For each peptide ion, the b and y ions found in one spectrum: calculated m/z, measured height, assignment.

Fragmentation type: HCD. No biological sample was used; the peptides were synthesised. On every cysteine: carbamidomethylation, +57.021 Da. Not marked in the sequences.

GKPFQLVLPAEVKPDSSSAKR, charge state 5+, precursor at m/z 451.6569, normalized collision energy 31
<pre>
457.912/100 <y13+++>
686.365/31 <y13++>
847.427/29 <y8>
637.839/28 <y12++>
602.320/11 <y11++>
424.217/11 <y8++>
495.607/9 <y14+++>
186.124/9 <b2>
671.388/7 <b6>
635.347/7 <y6>
558.303/7 <b5>
175.119/6 <y1>
537.799/6 <y10++>
742.907/5 <y14++>
770.456/5 <b7>
975.522/4 <y9>
548.315/4 <y5>
750.374/3 <y7>
425.561/3 <y12+++>
318.177/3 <y6++>
461.283/3 <y4>
279.655/3 <b5++>
976.528/2 <b19++>
430.245/2 <b4>
336.197/2 <b6++>
283.147/1 <y8+++>
792.441/1 <y15++>
374.251/1 <y3>
1074.590/1 <y10>
283.176/1 <b3>
231.145/1 <y4++>
303.214/1 <y2>
</pre>

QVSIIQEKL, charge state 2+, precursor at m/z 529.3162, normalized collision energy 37
<pre>
260.197/100 <y2>
630.382/81 <y5>
389.239/54 <y3>
517.298/46 <y4>
830.498/44 <y7>
228.134/20 <b2>
132.102/11 <y1>
743.466/10 <y6>
463.769/7 <b8++>
315.166/6 <b3>
</pre>

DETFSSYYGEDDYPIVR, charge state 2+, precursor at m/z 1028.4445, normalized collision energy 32
<pre>
1063.505/100 <y9>
647.388/95 <y5>
1226.569/95 <y10>
484.324/55 <y4>
1563.696/45 <y13>
1389.632/43 <y11>
1476.664/40 <y12>
245.077/39 <b2>
346.124/35 <b3>
762.414/27 <y6>
175.119/23 <y1>
877.441/22 <y7>
1006.484/15 <y8>
274.187/7 <y2>
1710.765/7 <y14>
493.193/5 <b4>
387.271/2 <y3>
667.257/2 <b6>
830.320/2 <b7>
993.384/1 <b8>
1811.812/1 <y15>
613.788/1 <y10++>
</pre>

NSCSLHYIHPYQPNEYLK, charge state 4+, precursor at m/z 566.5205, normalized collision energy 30
<pre>
763.398/100 <y6>
576.290/69 <y9++>
382.203/43 <y6++>
147.113/40 <y1>
717.011/31 <y17+++>
688.000/30 <y16+++>
552.303/29 <y4>
1151.573/29 <y9>
260.197/23 <y2>
423.260/23 <y3>
851.423/22 <y13++>
202.082/19 <b2>
891.457/15 <y7>
634.656/9 <y15+++>
666.346/8 <y5>
951.481/7 <y15++>
1054.520/7 <y8>
686.809/7 <b11++>
644.820/7 <y10++>
</pre>

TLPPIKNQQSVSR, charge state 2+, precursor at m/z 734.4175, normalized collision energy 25
<pre>
627.352/100 <y11++>
1253.696/3 <y11>
1156.643/3 <y10>
215.139/2 <b2>
818.411/2 <y7>
578.825/1 <y10++>
946.506/1 <y8>
683.894/1 <y12++>
312.192/1 <b3>
1059.591/1 <y9>
</pre>

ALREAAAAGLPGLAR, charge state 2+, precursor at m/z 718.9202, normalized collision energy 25
<pre>
175.119/100 <y1>
924.526/78 <b10>
341.230/65 <b3>
513.314/55 <y5>
683.420/46 <y7>
754.457/45 <y8>
896.531/37 <y10>
1262.722/35 <b14>
470.272/31 <b4>
967.568/21 <y11>
811.442/17 <b9>
1078.600/15 <b12>
541.309/13 <b5>
185.128/12 <b2>
539.804/10 <b12++>
246.156/10 <y2>
1191.684/9 <b13>
359.240/9 <y3>
626.398/8 <y6>
462.767/6 <b10++>
</pre>

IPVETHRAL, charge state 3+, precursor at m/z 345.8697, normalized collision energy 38
<pre>
726.389/100 <y6>
597.347/82 <y5>
825.458/51 <y7>
496.299/43 <y4>
359.240/32 <y3>
248.653/16 <y4++>
299.177/11 <y5++>
132.102/3 <y1>
203.139/3 <y2>
413.233/3 <y7++>
363.698/2 <y6++>
211.144/2 <b2>
</pre>